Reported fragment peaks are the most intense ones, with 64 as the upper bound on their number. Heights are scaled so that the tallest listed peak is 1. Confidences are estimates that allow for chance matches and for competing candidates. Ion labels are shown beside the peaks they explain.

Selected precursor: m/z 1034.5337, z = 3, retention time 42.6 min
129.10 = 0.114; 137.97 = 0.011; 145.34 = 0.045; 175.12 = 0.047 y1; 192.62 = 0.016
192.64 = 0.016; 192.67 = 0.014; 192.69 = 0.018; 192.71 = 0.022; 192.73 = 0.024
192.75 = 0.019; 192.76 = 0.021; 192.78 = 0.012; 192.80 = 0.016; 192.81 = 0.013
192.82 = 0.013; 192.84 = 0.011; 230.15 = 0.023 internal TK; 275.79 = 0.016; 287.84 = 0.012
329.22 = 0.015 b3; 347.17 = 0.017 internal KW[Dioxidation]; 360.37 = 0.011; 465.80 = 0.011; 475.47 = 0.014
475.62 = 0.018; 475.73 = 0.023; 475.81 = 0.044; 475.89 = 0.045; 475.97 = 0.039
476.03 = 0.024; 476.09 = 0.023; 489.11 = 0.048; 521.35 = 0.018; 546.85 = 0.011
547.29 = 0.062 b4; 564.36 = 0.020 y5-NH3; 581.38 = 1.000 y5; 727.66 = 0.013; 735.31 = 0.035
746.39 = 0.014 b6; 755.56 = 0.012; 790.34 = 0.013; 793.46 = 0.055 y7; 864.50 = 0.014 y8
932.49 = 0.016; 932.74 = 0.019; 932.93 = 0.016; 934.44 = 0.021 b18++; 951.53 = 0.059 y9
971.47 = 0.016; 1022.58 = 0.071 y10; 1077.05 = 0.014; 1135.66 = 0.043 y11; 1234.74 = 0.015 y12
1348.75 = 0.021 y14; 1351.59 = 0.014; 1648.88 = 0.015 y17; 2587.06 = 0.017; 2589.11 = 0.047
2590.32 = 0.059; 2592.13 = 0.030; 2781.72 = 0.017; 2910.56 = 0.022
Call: VTKW[Dioxidation]QASEPAHSVNGEGGVLASAPDPPVLR
Certainty: toss-up
Neutral mass: 3100.579 Da

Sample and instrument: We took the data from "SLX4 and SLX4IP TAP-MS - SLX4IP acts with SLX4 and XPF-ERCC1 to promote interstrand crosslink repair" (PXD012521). Sample source (organism): Homo sapiens. Recorded for this sample: strain: HEK293T; material: cells; treatment: mitomycin C; dose: 100 ng/ml; time: 24 h; extract: tandem affinity purification (streptavidin and S-protein beads). Digestion was done with trypsin. The fragmentation method was HCD, and the measurements were made on Q Exactive.